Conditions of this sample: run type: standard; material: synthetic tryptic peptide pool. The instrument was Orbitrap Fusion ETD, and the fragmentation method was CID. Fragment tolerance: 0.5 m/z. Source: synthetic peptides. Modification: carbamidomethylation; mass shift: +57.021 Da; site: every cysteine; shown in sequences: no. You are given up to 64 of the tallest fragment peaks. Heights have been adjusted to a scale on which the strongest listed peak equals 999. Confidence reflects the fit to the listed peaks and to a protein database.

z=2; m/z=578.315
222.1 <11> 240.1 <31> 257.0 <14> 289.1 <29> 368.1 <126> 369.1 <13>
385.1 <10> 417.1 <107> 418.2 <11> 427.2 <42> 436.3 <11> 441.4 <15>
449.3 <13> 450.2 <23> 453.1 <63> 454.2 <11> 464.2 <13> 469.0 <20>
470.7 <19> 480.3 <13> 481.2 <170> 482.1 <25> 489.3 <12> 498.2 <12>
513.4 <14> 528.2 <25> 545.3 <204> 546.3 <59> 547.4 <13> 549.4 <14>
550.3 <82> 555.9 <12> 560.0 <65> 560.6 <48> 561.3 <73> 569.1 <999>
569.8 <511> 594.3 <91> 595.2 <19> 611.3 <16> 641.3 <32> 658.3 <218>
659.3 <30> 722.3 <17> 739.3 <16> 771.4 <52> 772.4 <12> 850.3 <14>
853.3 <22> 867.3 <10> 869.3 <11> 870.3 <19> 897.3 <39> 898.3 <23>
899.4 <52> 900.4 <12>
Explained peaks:
b2-NH3	240.1
y2	289.1
b3-NH3	368.1
b3-NH3+i	369.1
y3	417.1
y3+i	418.2
y7²⁺	450.2
b4-NH3	481.2
b4-NH3+i	482.1
y4-NH3	528.2
y4	545.3
y4+i	546.3
prec-H2O²⁺	569.1
b5-NH3	594.3
b5-NH3+i	595.2
y5-NH3	641.3
y5	658.3
y5+i	659.3
y6	771.4
y6+i	772.4
y7	899.4
y7+i	900.4
Leading candidate: QQQILQQNR
Posterior probability: 0.99
Could also be: nothing close
Mods: none
Formula: C47H82N18O16
Monoisotopic mass: 1154.6156 Da
Bonds covered: 6 of 8
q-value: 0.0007
Precursor neutral mass: 1154.615 Da
Order taken from the database: N8-R9